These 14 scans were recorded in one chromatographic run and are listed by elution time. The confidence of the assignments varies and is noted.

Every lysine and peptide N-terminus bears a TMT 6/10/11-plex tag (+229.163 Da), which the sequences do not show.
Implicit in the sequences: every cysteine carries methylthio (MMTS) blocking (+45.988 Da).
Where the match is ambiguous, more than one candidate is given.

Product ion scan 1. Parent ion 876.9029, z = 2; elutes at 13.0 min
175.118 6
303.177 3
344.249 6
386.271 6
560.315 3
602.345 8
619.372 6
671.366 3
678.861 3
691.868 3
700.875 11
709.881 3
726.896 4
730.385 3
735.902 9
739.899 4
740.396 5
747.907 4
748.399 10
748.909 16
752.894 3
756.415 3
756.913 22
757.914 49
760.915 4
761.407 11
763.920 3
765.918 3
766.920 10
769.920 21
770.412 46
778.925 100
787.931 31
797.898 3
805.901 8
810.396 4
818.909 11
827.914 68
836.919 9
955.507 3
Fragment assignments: 175.118: y1; 303.177: y2; 560.315: y5; 386.271: b1; 602.345: b3; 730.385: y7-H3PO4; 671.366: b4-H3PO4; 827.914: p-H3PO4 2+
Peptide: RSES(ph)RTS(ph)LGSQR (50%) or RSES(ph)RT(ph)SLGSQR (30%) or RS(ph)ESRTS(ph)LGSQR (5%) or RSES(ph)RTSLGS(ph)QR (5%)

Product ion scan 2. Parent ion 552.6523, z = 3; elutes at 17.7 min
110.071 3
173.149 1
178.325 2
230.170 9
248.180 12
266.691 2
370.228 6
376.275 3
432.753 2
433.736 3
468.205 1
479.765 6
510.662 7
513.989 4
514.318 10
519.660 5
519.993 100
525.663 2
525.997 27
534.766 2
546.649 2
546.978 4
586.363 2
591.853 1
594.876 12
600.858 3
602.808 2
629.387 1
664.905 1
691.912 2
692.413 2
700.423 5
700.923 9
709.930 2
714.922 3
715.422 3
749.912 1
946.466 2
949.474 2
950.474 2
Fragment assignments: 376.275: y1; 266.691: y2 2+; 594.876: y6 2+; 468.205: b2; 629.387: y3-H2O; 586.363: y6-NH3 2+; 370.228: b2-H3PO4; 591.853: b7-H3PO4 2+; 519.993: p-H3PO4 3+; 546.649: p-H2O 3+; 546.978: p-NH3 3+; 230.170: cleaved tag
Peptide: AS(ph)PSKDRK (35%)

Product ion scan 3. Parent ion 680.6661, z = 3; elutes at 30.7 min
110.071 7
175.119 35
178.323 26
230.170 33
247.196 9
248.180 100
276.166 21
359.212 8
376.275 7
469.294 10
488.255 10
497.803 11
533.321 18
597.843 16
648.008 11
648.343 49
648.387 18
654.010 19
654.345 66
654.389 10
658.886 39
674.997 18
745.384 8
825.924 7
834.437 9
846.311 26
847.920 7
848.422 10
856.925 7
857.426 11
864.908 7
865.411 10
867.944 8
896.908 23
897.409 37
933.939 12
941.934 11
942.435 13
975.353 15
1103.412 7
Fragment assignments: 175.119: y1; 359.212: b1; 488.255: b2; 864.908: b11 2+; 648.008: p-H3PO4 3+; 674.997: p-NH3 3+; 110.071: imm. H; 230.170: cleaved tag; 865.411: b11 2+ 13C
Peptide: EEERQRLSDLY(ph)HR (45%) or EEERQRLS(ph)DLYHR (10%)

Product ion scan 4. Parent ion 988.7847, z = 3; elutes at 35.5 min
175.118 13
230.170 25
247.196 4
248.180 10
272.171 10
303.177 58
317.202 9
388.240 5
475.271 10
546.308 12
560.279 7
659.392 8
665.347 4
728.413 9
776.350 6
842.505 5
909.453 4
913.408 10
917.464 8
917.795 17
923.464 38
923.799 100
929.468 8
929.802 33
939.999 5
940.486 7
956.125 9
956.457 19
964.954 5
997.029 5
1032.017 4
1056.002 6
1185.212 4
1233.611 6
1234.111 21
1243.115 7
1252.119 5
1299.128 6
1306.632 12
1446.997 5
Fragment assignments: 175.118: y1; 303.177: y2; 560.279: y5; 776.350: y7; 913.408: y8; 317.202: b1; 388.240: b2; 475.271: b3; 546.308: b4; 659.392: b5; 728.413: b6-H3PO4; 956.125: p-H3PO4 3+; 230.170: cleaved tag; 956.457: p-H3PO4 3+ 13C
Peptide: SASALS(ph)ISGGEEKS(ph)EHSEAADQR (55%) or SASALS(ph)IS(ph)GGEEKSEHSEAADQR (35%) or SASALSIS(ph)GGEEKS(ph)EHSEAADQR (10%)

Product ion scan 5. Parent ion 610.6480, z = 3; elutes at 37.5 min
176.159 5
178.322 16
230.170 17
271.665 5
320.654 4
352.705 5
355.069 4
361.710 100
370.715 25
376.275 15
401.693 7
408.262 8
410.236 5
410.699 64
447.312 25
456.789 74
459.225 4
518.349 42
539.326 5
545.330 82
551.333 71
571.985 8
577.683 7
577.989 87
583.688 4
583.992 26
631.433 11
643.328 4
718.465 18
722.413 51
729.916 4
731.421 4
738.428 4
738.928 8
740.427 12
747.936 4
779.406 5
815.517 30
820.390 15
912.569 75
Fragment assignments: 376.275: y1; 447.312: y2; 518.349: y3; 631.433: y4; 718.465: y5; 815.517: y6; 408.262: y6 2+; 912.569: y7; 456.789: y7 2+; 320.654: b3 2+; 271.665: b3-H3PO4 2+; 820.390: b5-H3PO4; 410.699: b5-H3PO4 2+; 459.225: b6-H3PO4 2+; 643.328: b10-H3PO4 2+; 577.989: p-H3PO4 3+; 230.170: cleaved tag
Peptide: SRS(ph)PT(ph)PPSIAAK (60%) or S(ph)RSPT(ph)PPSIAAK (35%)

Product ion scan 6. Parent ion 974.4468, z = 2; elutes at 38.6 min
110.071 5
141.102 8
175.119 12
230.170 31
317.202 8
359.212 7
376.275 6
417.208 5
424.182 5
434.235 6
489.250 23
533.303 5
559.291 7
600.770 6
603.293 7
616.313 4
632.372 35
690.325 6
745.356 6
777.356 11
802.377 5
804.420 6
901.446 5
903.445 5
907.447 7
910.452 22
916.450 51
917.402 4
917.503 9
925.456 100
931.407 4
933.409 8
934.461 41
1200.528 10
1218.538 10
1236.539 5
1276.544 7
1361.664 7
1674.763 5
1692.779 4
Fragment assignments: 175.119: y1; 434.235: y4; 533.303: y5; 632.372: y6; 804.420: y8; 917.503: y9; 317.202: b1; 489.250: b3; 603.293: b4; 690.325: b5; 777.356: b6; 417.208: y4-NH3; 1361.664: y14-H3PO4; 933.409: b8-H3PO4; 1218.538: b11-H3PO4; 925.456: p-H3PO4 2+; 230.170: cleaved tag
Peptide: SGDNSSSS(ph)LGDVVTGTR (50%) or SGDNSSS(ph)SLGDVVTGTR (45%)

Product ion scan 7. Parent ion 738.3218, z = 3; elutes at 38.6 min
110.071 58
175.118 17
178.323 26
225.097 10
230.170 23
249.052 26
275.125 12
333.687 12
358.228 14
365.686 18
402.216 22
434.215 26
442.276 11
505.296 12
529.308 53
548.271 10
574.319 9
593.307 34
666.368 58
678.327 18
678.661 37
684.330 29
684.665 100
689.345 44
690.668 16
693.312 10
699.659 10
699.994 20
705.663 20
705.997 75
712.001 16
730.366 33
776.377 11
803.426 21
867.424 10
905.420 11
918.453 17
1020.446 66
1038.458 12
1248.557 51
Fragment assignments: 175.118: y1; 593.307: y5; 730.366: y6; 365.686: y6 2+; 867.424: y7; 434.215: y7 2+; 548.271: y9 2+; 358.228: b2; 505.296: b3; 442.276: y4-CH4SO; 529.308: y5-CH4SO; 666.368: y6-CH4SO; 333.687: y6-CH4SO 2+; 803.426: y7-CH4SO; 402.216: y7-CH4SO 2+; 918.453: y8-CH4SO; 574.319: b4-H3PO4; 689.345: b5-H3PO4; 776.377: b6-H3PO4; 905.420: b7-H3PO4; 1020.446: b8-H3PO4; 1248.557: b10-H3PO4; 693.312: b11-H3PO4 2+; 705.663: p-H3PO4 3+; 225.097: int HS; 275.125: int HH; 110.071: imm. H; 230.170: cleaved tag
Peptide: GAFS(ph)DSEDIDHHSLM(ox)AR (90%) or GAFSDS(ph)EDIDHHSLM(ox)AR (10%)
Chemical formula: C86[13C]4H139N25[15N]O35PS; Error: -1.1 ppm; Backbone bonds with an ion: 7 of 16; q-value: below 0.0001

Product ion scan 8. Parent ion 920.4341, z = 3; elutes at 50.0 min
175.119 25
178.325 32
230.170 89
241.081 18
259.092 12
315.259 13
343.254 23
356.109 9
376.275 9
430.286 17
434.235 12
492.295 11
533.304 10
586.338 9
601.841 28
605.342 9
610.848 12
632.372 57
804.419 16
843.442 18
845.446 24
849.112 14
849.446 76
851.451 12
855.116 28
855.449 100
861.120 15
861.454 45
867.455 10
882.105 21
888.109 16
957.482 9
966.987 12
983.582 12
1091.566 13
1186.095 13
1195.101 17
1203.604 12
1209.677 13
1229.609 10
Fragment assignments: 175.119: y1; 434.235: y4; 533.304: y5; 632.372: y6; 804.419: y8; 1091.566: y11; 343.254: b1; 430.286: b2; 586.338: b4-H3PO4; 601.841: b8-H3PO4 2+; 315.259: a1; 230.170: cleaved tag
Peptide: LSSS(ph)KSGDNSS(ph)SSLGDVVTGTR (25%) or LSS(ph)SKSGDNSS(ph)SSLGDVVTGTR (20%) or LSSSKS(ph)GDNSS(ph)SSLGDVVTGTR (10%) or LSSSKSGDNS(ph)S(ph)SSLGDVVTGTR (10%)

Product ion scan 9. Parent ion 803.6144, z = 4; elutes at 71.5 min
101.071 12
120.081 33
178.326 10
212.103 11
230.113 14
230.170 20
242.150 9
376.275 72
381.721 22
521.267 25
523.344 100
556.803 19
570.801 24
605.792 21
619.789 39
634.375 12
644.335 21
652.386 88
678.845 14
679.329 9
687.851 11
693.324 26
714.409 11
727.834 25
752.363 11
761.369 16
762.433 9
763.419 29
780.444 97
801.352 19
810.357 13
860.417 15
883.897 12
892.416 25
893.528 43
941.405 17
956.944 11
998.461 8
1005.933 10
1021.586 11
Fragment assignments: 376.275: y1; 523.344: y2; 652.386: y3; 780.444: y4; 893.528: y5; 1021.586: y6; 714.409: b5; 619.789: b10 2+; 693.324: b11 2+; 810.357: b13 2+; 883.897: b14 2+; 941.405: b15 2+; 634.375: y3-H2O; 762.433: y4-H2O; 763.419: y4-NH3; 381.721: y4-H2O 2+; 521.267: b9-H3PO4 2+; 570.801: b10-H3PO4 2+; 644.335: b11-H3PO4 2+; 687.851: b12-H3PO4 2+; 727.834: b12-H2O 2+; 761.369: b13-H3PO4 2+; 801.352: b13-H2O 2+; 892.416: b15-H3PO4 2+; 242.150: int QI; 101.071: imm. Q; 120.081: imm. F; 230.170: cleaved tag
Peptide: RAGAEGS(ph)SNVFSM(ox)FDQT(ph)QIQEFK (45%) or RAGAEGSS(ph)NVFSM(ox)FDQT(ph)QIQEFK (45%)

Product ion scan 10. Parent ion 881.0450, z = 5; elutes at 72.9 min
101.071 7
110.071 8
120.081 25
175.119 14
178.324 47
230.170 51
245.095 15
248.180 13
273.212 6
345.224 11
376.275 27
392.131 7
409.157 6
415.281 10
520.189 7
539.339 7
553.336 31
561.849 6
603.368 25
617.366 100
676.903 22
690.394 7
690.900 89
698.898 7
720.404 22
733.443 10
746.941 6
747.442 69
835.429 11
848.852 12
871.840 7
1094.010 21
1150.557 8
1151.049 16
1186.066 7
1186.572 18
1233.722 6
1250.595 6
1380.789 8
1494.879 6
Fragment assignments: 175.119: y1; 345.224: y3; 720.404: y6; 835.429: y7; 415.281: b3 2+; 553.336: b5 2+; 1233.722: b6; 617.366: b6 2+; 1380.789: b7; 690.900: b7 2+; 747.442: b8 2+; 101.071: imm. Q; 120.081: imm. F; 230.170: cleaved tag
Peptide: KIEFEQFLPMMQAISNNKDQGGY(ph)EDFVEGLR (75%) or KIEFEQFLPMMQAIS(ph)NNKDQGGYEDFVEGLR (15%)

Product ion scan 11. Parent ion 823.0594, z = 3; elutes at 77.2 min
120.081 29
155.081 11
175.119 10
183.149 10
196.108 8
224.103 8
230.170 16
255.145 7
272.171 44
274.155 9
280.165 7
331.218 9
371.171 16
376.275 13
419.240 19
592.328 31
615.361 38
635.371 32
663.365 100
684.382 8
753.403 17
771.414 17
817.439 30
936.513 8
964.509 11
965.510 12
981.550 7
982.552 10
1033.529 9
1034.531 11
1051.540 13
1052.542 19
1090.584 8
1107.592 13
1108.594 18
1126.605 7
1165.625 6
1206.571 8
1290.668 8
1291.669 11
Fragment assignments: 175.119: y1; 272.171: y2; 419.240: y3; 615.361: y5; 331.218: b1; 592.328: b4; 663.365: b5; 817.439: b7; 964.509: b8; 1051.540: b9; 255.145: y2-NH3; 684.382: y6-H3PO4; 771.414: y7-H3PO4; 981.550: y9-H3PO4; 1033.529: b9-H2O; 1290.668: b12-H3PO4; 635.371: a5; 936.513: a8; 155.081: int PG; 120.081: imm. F; 230.170: cleaved tag; 965.510: b8 13C; 1034.531: b9-H2O 13C; 1291.669: b12-H3PO4 13C
Peptide: TFGGAPGFSLGS(ph)PLSS(ph)PVFPR (95%)
Chemical formula: C105[13C]4H166N25[15N]O35P2; Error: -1.0 ppm; Backbone bonds with an ion: 10 of 20

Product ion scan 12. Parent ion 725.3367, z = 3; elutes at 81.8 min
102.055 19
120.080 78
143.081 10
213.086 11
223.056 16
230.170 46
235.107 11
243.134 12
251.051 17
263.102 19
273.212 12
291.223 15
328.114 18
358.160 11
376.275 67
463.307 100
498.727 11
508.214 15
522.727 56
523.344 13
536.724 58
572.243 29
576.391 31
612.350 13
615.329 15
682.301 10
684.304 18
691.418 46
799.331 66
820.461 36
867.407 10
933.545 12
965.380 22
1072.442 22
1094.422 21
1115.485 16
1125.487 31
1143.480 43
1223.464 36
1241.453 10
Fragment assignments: 376.275: y1; 463.307: y2; 576.391: y3; 691.418: y4; 820.461: y5; 933.545: y6; 684.304: b4; 799.331: b5; 1241.453: b9; 1072.442: b8-H3PO4; 1143.480: b9-H3PO4; 235.107: int FD-CO; 243.134: int LE; 263.102: int FD; 358.160: int LED; 102.055: imm. E; 120.080: imm. F; 230.170: cleaved tag
Peptide: TCGFDFS(ph)GALEDISK (99%)
Chemical formula: C86[13C]8H147N18[15N]2O32PS2; Error: +0.2 ppm; Backbone bonds with an ion: 8 of 14; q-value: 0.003

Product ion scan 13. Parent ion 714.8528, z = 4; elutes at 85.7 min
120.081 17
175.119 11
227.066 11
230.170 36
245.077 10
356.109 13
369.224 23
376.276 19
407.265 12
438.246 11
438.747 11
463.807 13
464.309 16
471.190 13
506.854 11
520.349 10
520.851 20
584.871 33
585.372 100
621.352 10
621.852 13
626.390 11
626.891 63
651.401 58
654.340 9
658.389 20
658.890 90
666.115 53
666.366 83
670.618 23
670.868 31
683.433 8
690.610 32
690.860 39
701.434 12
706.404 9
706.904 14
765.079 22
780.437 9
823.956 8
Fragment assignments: 175.119: y1; 369.224: y3; 621.352: b8 2+; 706.404: b10 2+; 438.246: y4-H3PO4; 120.081: imm. F; 230.170: cleaved tag; 621.852: b8 2+ 13C; 706.904: b10 2+ 13C
Peptide: LRLEEELELGFSAS(ph)PPSRS(ph)PPR (25%) or LRLEEELELGFSASPPS(ph)RS(ph)PPR (15%) or LRLEEELELGFS(ph)ASPPSRS(ph)PPR (10%) or LRLEEELELGFSAS(ph)PPS(ph)RSPPR (5%)

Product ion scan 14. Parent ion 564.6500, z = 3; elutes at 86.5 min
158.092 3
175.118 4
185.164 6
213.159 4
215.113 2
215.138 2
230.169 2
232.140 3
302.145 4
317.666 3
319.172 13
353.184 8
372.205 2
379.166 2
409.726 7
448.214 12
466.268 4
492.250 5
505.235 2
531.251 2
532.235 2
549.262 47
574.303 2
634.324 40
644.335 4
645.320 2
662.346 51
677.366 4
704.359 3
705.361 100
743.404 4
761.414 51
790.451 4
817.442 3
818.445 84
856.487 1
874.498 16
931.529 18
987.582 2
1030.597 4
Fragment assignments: 175.118: y1; 232.140: y2; 319.172: y3; 448.214: y4; 549.262: y5; 662.346: y6; 761.414: y7; 874.498: y8; 987.582: y9; 379.166: b1; 492.250: b2; 634.324: b4; 705.361: b5; 818.445: b6; 931.529: b7; 1030.597: b8; 158.092: y1-NH3; 215.113: y2-NH3; 302.145: y3-NH3; 531.251: y5-H2O; 532.235: y5-NH3; 644.335: y6-H2O; 645.320: y6-NH3; 743.404: y7-H2O; 372.205: y7-H2O 2+; 856.487: y8-H2O; 677.366: a5; 790.451: a6; 185.164: int IV-CO; 213.159: int IV; 215.138: int LT; 230.169: cleaved tag
Peptide: CLAAALIVLTESGR (99%)
Chemical formula: C70[13C]4H131N18[15N]O21S2; Error: -1.8 ppm; Backbone bonds with an ion: 12 of 13; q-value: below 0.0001

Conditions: The specimen is from Mus musculus. The study asks how the natural compound Corylin delays aging in mice, using proteome, phosphoproteome and lysine acetylome profiling of quadriceps, kidney and liver from male and female mice. Young, aged, and aged Corylin-treated mice are compared, with samples multiplexed by TMT 10-plex labeling alongside a pooled reference channel. These runs are the phosphoproteome part. Proteins were digested with trypsin. Mass spectrometer: Orbitrap Fusion Lumos.